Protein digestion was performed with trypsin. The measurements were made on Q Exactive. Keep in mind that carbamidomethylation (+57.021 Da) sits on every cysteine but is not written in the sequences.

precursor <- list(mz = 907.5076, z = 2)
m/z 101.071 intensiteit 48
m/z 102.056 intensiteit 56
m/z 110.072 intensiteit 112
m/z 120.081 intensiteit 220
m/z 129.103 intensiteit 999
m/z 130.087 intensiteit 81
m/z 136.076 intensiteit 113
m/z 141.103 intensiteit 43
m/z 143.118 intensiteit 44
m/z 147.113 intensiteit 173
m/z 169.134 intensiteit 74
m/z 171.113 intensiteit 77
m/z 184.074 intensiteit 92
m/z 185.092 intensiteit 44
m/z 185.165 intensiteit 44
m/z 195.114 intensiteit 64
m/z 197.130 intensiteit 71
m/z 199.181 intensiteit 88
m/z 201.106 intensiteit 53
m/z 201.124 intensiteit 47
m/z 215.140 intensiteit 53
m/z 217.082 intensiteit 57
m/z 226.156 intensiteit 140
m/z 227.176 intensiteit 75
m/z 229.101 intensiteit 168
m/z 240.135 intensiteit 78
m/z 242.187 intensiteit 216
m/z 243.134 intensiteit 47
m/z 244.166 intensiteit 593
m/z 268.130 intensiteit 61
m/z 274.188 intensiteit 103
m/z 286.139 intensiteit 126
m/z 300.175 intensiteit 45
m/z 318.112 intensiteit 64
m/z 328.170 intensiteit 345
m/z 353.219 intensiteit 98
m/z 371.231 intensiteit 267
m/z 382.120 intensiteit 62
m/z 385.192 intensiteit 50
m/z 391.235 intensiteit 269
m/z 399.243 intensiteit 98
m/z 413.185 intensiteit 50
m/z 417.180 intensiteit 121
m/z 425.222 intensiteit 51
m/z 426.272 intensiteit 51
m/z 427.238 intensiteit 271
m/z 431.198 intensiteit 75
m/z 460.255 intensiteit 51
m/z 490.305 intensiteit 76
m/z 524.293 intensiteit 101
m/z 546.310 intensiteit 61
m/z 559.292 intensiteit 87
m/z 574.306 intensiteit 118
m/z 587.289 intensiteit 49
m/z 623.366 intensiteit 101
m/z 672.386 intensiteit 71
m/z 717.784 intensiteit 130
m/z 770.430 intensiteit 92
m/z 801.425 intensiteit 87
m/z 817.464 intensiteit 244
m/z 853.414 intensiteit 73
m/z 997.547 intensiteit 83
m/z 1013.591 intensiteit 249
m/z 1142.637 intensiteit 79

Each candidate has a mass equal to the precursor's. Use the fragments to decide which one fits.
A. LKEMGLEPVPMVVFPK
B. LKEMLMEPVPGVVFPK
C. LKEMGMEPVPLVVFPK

Answer: A

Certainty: fairly high
Fragment assignments:
102.056 E immonium
120.081 F immonium
129.103 y1-H2O
130.087 y1-NH3
147.113 y1
226.156 y2-H2O
242.187 b2
244.166 y2
318.112 int(EMG)
328.170 int(VPM)
353.219 b3-H2O
371.231 b3
391.235 y3
425.222 int(PVPM)
427.238 int(VPMV)
431.198 int(EMGL)
490.305 y4
524.293 int(PVPMV)
559.292 b5
574.306 int(PMVVF)
623.366 int(PVPMVV)
672.386 b6
801.425 b7
817.464 y7
997.547 b9
1013.591 y9
1142.637 y10